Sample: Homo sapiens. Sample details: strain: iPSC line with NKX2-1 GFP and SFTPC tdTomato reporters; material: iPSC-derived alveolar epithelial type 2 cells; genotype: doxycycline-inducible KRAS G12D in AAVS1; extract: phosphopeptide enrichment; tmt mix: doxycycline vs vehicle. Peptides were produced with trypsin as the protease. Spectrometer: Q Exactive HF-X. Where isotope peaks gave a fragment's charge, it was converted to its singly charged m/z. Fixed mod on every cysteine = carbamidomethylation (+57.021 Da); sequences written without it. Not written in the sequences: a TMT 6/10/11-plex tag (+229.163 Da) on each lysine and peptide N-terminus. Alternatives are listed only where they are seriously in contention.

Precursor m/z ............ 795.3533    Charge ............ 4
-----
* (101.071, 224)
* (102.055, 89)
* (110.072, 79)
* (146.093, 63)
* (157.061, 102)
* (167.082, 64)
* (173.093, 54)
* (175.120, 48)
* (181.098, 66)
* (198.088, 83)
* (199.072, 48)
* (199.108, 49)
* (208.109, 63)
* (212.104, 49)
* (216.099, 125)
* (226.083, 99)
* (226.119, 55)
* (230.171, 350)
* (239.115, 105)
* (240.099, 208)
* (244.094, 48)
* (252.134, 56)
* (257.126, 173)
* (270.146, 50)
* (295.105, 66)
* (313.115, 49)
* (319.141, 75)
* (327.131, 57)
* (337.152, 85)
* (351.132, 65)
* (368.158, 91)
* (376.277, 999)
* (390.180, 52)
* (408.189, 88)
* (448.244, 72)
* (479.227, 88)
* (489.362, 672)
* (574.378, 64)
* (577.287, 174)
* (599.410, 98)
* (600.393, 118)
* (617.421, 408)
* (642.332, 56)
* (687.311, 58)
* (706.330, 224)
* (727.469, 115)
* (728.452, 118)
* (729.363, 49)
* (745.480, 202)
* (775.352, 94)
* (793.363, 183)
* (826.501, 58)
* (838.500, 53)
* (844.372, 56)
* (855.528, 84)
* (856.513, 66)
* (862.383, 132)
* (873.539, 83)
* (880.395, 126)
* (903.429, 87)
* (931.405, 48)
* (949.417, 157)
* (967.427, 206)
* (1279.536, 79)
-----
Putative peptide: M(+15.99)AEESSSSS(+79.97)SSSS(+79.97)PTAATSQQQQLK
P(correct): 0.10
Close rivals: M(+15.99)AEESSSSSS(+79.97)SSS(+79.97)PTAATSQQQQLK, probability 0.10; M(+15.99)AEESSSSSSSS(+79.97)S(+79.97)PTAATSQQQQLK, probability 0.05; M(+15.99)AEESSSSSSS(+79.97)SS(+79.97)PTAATSQQQQLK, probability 0.05
The peaks do not settle the modification site.
Observed mass: 3177.384 Da
Peak annotations for the first candidate:
- immonium Q, 101.071
- immonium E, 102.055
- int. TA, 173.093
- int. PT-H2O, 181.098
- int. SQ-H2O, 198.088
- int. PT, 199.108
- int. SQ, 216.099
- whole tag, 230.171
- int. PTA-H2O, 252.134
- int. QQ, 257.126
- int. PTA, 270.146
- y(1), 376.277
- b(2), 448.244
- y(2), 489.362
- b(3), 577.287
- y(3)-H2O, 599.410
- y(3)-NH3, 600.393
- y(3), 617.421
- b(4)-CH4SO, 642.332
- b(4), 706.330
- y(4)-H2O, 727.469
- y(4)-NH3, 728.452
- b(5)-CH4SO, 729.363
- y(4), 745.480
- b(5)-H2O, 775.352
- b(5), 793.363
- y(5)-NH3, 856.513
- b(6)-H2O, 862.383
- y(5), 873.539
- b(6), 880.395
- b(7)-CH4SO, 903.429
- b(7)-H2O, 949.417
- b(7), 967.427